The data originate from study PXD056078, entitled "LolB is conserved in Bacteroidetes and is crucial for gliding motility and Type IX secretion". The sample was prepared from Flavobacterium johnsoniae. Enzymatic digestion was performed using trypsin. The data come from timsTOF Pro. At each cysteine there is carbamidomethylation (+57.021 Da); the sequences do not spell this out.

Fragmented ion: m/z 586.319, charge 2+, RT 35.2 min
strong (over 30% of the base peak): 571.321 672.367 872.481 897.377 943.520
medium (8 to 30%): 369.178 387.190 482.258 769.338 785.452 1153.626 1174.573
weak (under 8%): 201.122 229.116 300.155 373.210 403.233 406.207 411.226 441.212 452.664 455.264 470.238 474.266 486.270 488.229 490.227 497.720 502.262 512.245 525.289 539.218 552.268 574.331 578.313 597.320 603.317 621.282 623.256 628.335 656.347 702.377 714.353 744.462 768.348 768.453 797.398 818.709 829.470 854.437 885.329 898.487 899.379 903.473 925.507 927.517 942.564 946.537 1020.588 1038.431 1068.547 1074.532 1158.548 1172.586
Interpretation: DIASLTPIEGR
Probability: 99%
Molecular formula: C50H86N14O18 | Monoisotopic mass: 1170.6245 Da | Bonds covered: 6 of 10 | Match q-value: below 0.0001
Labelled peaks: 201.12 (a(2)) | 229.12 (b(2)) | 300.16 (b(3)) | 369.18 (b(4)-H2O) | 373.21 (int(ASLT)) | 387.19 (b(4)) | 474.27 (y(4)) | 482.26 (b(5)-H2O) | 571.32 (y(5)) | 672.37 (y(6)) | 785.45 (y(7)) | 872.48 (y(8)) | 925.51 (y(9)-H2O) | 943.52 (y(9))